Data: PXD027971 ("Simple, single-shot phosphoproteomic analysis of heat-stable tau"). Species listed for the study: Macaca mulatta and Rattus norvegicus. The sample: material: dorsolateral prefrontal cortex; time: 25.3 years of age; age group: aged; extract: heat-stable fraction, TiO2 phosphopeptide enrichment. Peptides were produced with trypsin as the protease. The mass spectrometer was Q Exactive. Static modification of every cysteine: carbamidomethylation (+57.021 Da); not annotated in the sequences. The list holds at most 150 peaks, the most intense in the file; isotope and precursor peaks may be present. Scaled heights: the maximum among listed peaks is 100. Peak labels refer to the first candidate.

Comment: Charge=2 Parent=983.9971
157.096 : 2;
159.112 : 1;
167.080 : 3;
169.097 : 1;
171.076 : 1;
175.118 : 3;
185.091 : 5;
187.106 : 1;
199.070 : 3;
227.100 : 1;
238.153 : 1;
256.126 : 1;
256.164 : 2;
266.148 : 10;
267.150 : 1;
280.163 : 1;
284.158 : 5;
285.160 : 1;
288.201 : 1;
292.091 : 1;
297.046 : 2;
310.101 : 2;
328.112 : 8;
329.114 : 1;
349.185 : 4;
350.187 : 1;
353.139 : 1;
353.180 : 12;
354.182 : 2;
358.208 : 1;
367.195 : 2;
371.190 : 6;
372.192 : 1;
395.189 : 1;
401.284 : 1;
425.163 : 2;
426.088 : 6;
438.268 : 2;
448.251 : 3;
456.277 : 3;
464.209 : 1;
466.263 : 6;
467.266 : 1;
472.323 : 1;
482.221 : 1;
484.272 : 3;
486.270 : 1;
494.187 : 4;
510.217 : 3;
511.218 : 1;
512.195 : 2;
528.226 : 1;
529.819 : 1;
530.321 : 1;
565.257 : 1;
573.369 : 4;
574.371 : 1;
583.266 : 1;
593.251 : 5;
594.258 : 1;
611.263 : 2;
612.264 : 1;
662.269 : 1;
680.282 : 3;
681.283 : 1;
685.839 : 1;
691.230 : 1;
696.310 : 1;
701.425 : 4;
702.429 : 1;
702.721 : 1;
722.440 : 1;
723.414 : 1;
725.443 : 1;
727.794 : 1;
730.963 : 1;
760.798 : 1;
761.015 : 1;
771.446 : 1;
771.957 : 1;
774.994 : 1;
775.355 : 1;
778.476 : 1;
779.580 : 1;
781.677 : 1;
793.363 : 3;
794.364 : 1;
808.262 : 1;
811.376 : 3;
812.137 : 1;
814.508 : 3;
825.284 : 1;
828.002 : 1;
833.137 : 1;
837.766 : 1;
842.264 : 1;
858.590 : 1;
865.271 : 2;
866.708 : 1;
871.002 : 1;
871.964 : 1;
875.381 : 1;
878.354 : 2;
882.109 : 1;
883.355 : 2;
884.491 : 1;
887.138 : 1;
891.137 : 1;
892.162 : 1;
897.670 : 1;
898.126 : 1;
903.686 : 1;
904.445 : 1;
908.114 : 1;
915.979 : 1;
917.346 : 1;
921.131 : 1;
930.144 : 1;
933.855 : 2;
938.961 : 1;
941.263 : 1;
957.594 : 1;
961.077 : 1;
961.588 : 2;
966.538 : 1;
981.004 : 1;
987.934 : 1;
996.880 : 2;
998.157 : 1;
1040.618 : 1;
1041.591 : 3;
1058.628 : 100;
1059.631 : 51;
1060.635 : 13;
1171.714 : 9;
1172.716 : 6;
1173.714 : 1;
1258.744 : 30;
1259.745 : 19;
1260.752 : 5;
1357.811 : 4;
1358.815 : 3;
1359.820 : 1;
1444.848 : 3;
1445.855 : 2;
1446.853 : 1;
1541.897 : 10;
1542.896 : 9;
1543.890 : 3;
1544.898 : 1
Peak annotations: 157.096 [int PS-CO], 159.112 [int SV-CO], 167.080 [int PS-H2O], 169.097 [int SV-H2O], 175.118 [y1], 185.091 [int PS], 187.106 [int SV], 199.070 [b2-H3PO4], 227.100 [int EP], 266.148 [int PSV-H2O], 267.150 [int PSV-H2O 13C], 284.158 [int PSV], 285.160 [int PSV 13C], 288.201 [y2], 297.046 [b2], 328.112 [b3-H3PO4], 329.114 [b3-H3PO4 13C], 358.208 [int IPF], 371.190 [int PSVS], 372.192 [int PSVS 13C], 401.284 [y3], 425.163 [b4-H3PO4], 426.088 [b3], 472.323 [y4], 484.272 [int PSVSI], 486.270 [int PFLQ], 512.195 [b5-H3PO4], 529.819 [y9++], 530.321 [y9++ 13C], 573.369 [y5], 574.371 [y5 13C], 611.263 [b6-H3PO4], 612.264 [b6-H3PO4 13C], 691.230 [b6-H2O], 701.425 [y6], 702.429 [y6 13C], 771.446 [y14++], 811.376 [b8-H3PO4], 814.508 [y7], 1040.618 [y9-H2O], 1058.628 [y9], 1059.631 [y9 13C], 1060.635 [y9 13C2], 1171.714 [y10], 1172.716 [y10 13C], 1173.714 [y10 13C2], 1258.744 [y11], 1259.745 [y11 13C], 1260.752 [y11 13C2], 1357.811 [y12], 1358.815 [y12 13C], 1359.820 [y12 13C2], 1444.848 [y13], 1445.855 [y13 13C], 1446.853 [y13 13C2], 1541.897 [y14], 1542.896 [y14 13C], 1543.890 [y14 13C2], 1544.898 [y14 13C3]
Top candidate: S(ph)EEPSVSIPFLQTALLR
Reliability: 50%
Alternative assignments: S(ph)EEPSVSLPFLQTALLR 50%
I/L variants: identical fragment masses.
Observed mass: 1965.980 Da